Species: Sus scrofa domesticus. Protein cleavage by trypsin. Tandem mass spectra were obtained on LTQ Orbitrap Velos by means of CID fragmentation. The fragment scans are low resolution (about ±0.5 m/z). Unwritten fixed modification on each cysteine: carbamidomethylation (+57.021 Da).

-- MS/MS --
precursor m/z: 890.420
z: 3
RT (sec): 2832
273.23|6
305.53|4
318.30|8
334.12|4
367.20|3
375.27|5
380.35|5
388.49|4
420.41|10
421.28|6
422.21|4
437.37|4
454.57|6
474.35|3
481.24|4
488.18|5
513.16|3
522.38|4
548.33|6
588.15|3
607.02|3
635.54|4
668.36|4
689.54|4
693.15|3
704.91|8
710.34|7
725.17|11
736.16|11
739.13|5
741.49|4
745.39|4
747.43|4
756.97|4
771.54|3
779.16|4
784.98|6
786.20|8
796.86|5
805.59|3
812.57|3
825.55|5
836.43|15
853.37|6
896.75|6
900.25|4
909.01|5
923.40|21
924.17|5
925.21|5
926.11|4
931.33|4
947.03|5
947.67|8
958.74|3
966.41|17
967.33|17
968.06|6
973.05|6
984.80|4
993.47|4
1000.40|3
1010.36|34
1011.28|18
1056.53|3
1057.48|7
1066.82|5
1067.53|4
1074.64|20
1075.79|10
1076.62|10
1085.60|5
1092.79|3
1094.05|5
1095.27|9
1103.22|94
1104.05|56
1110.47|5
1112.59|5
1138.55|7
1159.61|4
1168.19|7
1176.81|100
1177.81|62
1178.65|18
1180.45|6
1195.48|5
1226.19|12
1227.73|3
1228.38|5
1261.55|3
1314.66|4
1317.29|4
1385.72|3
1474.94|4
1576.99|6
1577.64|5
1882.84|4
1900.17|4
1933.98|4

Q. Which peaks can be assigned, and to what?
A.
* 420.41 = y3
* 548.33 = y4
* 1138.55 = y9
* 756.97 = y12 2+
* 923.40 = y16 2+
* 966.41 = y17 2+
* 1010.36 = y18 2+
* 1074.64 = y19 2+
* 1103.22 = y20 2+
* 736.16 = y20 3+
* 1176.81 = y21 2+
* 1226.19 = y22 2+
* 1261.55 = y23 2+
* 522.38 = b5
* 825.55 = b8
* 1056.53 = b11
* 318.30 = b3 or y5 2+

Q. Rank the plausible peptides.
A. FAVFGESSSSGTEMNNKNFSKLCK, good, 90%

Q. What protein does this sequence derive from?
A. Tubulin polymerization promoting protein family member 2 (TPPP2, A0A8D0QLY7), residues 12 to 35.

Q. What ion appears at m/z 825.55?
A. The identity of the m/z 825.55 peak is b8: the first 8 residues (FAVFGESS), charge 1+.